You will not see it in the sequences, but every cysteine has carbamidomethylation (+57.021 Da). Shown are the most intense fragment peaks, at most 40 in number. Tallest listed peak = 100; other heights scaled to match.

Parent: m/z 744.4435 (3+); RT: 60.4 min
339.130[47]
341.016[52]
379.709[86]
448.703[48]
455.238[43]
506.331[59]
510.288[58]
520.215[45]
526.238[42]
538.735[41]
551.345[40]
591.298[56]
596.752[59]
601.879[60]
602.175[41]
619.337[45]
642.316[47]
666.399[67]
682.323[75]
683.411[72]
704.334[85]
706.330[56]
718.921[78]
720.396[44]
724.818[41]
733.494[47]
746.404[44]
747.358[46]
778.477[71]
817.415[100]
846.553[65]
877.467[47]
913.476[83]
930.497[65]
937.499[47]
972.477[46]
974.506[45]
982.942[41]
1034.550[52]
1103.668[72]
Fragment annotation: 704.334 (y6); 817.415 (y7); 930.497 (y8); 683.411 (b8); 1103.668 (b12); 913.476 (y8-NH3); 778.477 (b9-H2O); 506.331 (PPLVV internal)
Putative peptide: VTIGALGAIPPLVVLLNEGTQR
Confidence: low

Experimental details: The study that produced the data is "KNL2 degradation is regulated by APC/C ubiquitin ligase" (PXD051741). Sample organism: Arabidopsis thaliana. Recorded for this sample: extract: IgG bead affinity purification, in-gel tryptic digest. Digestion of the proteins employed trypsin. The instrument was maXis.